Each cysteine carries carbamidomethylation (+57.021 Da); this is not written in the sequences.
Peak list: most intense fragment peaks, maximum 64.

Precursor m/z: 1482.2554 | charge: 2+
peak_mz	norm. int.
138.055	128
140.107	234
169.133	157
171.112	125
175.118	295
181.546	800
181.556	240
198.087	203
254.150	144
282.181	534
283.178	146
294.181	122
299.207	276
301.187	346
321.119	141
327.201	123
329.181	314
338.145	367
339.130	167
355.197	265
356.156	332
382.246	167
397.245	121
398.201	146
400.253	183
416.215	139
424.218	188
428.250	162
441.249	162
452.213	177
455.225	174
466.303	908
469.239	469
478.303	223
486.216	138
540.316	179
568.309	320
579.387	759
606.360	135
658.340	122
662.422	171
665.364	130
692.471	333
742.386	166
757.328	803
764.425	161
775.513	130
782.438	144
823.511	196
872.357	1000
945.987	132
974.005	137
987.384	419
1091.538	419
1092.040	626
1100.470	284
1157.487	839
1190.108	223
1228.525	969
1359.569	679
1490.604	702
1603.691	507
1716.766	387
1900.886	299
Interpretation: GTGIVSAPVPK(+56.03)K(+56.03)LLMMAGIDDCYTSAR (very likely)
Mods: propionylation on K11 and propionylation on K12 | Precursor error: -0.1 ppm | Intensity explained: 69% | Cleavages seen: 15 of 26 | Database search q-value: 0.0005 | Species: Homo sapiens | Order not shown by the fragments: G1-I4, S6-V9, P10-K11, C22-A26
Identified fragments: y1+ 175.118, y6+ 757.328, y7+ 872.357, y8+ 987.384, y9+ 1100.470, y10+ 1157.487, y11+ 1228.525, y12+ 1359.569, y13+ 1490.604, y14+ 1603.691, y15+ 1716.766, y16+ 1900.886, y18++ 1091.538, b4+ 329.181, b5+ 428.250, b9+ 782.438, b3-H2O+ 198.087, b7-H2O+ 568.309, b8-H2O+ 665.364, b9-H2O+ 764.425, a4+ 301.187, a5+ 400.253, int(GI) 171.112, int(PK(+56.03)) 282.181, int(PVP) 294.181, int(VSAP) 355.197, int(PK(+56.03)K(+56.03)) 466.303, int(PVPK(+56.03)) 478.303, int(PK(+56.03)K(+56.03)L) 579.387, int(PVPK(+56.03)K(+56.03)) 662.422, int(PK(+56.03)K(+56.03)LL) 692.471, int(PK(+56.03)K(+56.03)LLM) 823.511, y18++ 13C 1092.040

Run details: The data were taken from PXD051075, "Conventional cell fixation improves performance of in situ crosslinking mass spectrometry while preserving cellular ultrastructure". Organisms in this study: Escherichia coli and Homo sapiens. Conditions of this sample: strain: A549; material: cells; treatment: 4% formaldehyde fixation; dose: 1 mM labeling reagent; time: 30 min labeling; medium: Ham's F-12K with 10% FBS. Proteolysis: trypsin. Instrument: Orbitrap Eclipse; fragmentation: HCD.